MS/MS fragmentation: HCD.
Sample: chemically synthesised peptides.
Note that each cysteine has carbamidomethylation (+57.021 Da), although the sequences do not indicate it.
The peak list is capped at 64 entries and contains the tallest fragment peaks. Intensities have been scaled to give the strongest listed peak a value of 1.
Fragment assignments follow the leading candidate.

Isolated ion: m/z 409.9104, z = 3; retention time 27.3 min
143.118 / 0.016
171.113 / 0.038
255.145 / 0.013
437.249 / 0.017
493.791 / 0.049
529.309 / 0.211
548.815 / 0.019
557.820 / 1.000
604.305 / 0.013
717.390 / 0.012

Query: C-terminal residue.
Arginine, written R.

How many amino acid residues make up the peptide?
Length: 12 residues.

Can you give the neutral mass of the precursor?
It is 1226.709 Da, since (m/z − 1.00728) × 3 gives that value.

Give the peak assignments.
604.305 [y6]; 717.390 [y7 +L]; 437.249 [y8(2+) +R]; 493.791 [y9(2+) +L]; 529.309 [y10(2+) +A]; 557.820 [y11(2+) +G]; 171.113 [b2 +LG]; 255.145 [y2-17]; 548.815 [y11-18(2+)]; 143.118 [a2]

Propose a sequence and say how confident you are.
{"LGALRLGSTSPR": "99%"}

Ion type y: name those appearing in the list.
y6, y7, y8, y9, y10 and y11.

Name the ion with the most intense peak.
m/z 557.820 is identified as y11(2+), representing the last 11 residues (GALRLGSTSPR), charge 2+.

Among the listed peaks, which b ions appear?
b2.

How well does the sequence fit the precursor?
By calculation the m/z is 409.9104, which means an error of -0.1 ppm.